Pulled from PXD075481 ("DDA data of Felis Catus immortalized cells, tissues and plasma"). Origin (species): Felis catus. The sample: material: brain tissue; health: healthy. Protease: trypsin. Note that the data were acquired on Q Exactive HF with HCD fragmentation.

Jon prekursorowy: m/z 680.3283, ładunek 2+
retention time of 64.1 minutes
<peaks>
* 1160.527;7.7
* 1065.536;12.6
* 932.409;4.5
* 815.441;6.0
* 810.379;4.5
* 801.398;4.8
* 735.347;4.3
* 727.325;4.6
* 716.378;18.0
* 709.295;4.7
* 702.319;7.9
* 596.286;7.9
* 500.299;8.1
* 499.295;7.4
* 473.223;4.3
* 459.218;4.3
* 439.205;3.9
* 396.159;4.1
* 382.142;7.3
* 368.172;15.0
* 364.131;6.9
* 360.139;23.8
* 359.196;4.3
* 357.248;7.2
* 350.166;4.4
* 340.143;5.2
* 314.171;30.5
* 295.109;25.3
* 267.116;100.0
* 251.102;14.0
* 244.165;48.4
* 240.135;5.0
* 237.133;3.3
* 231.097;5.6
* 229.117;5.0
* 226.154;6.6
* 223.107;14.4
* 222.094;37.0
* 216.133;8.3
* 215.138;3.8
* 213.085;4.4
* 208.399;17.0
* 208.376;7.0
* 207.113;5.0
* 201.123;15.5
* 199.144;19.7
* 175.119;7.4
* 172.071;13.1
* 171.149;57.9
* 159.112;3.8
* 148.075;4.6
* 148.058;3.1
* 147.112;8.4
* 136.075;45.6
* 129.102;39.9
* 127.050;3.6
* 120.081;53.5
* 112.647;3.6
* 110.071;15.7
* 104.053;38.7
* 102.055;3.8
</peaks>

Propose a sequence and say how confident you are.
MYSYVTEELPK
Match confidence: 0.99

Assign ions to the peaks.
102.055 imm(E); 104.053 imm(M); 129.102 y1-H2O; 136.075 imm(Y); 147.112 y1; 226.154 y2-H2O; 244.165 y2; 267.116 a2; 295.109 b2; 350.166 int(SYV); 357.248 y3; 360.139 int(TEE); 364.131 b3-H2O; 382.142 b3; 473.223 int(TEEL); 716.378 y6; 815.441 y7; 1065.536 y9